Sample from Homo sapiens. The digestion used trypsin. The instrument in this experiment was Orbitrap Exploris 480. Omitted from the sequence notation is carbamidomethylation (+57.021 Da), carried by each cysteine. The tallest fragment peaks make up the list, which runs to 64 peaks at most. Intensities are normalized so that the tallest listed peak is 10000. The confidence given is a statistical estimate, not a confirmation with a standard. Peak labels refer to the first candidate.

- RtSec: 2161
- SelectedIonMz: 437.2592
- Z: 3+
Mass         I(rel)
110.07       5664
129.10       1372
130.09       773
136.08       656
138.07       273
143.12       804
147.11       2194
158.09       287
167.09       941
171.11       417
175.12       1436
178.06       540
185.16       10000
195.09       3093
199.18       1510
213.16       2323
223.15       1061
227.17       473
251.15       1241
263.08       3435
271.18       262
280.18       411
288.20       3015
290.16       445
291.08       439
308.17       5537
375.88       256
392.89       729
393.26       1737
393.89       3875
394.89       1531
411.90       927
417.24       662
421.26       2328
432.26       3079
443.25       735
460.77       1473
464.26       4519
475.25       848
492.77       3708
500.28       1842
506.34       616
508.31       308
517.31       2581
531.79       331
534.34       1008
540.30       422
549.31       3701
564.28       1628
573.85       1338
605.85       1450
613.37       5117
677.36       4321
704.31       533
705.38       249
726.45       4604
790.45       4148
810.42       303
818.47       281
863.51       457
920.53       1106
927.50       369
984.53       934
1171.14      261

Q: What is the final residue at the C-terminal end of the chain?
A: It is arginine (R).

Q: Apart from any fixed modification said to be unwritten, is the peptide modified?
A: The answer is yes: oxidation on M8.

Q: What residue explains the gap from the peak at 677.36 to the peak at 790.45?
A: For a gap of 113.09, the match is leucine or isoleucine (L/I), with residue mass 113.08.

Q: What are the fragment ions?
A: y1 = 175.12 | y2 = 288.20 | y3 = 417.24 | y4 = 564.28 | y5 = 677.36 | y6 = 790.45 | y7 = 927.50 | y7++ = 464.26 | y8 = 984.53 | y8++ = 492.77 | y9++ = 549.31 | y10++ = 605.85 | b2 = 213.16 | y1-NH3 = 158.09 | y2-NH3 = 271.18 | y4-CH4SO = 500.28 | y5-CH4SO = 613.37 | y6-CH4SO = 726.45 | y7-CH4SO = 863.51 | y7-CH4SO++ = 432.26 | y8-CH4SO = 920.53 | y8-CH4SO++ = 460.77 | y9-CH4SO++ = 517.31 | y9-H2O++ = 540.30 | y10-CH4SO++ = 573.85 | a2 = 185.16 | int LG-CO = 143.12 | int GH-CO = 167.09 | int LG = 171.11 | int GH = 195.09 | int LL-CO = 199.18 | int HL-CO = 223.15 | int LL = 227.17 | int HL = 251.15 | int LGH = 308.17 | int LLGH = 421.26 | Imm-H = 110.07

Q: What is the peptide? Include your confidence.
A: VLLGHLLM(+15.99)ELR - very high, 99%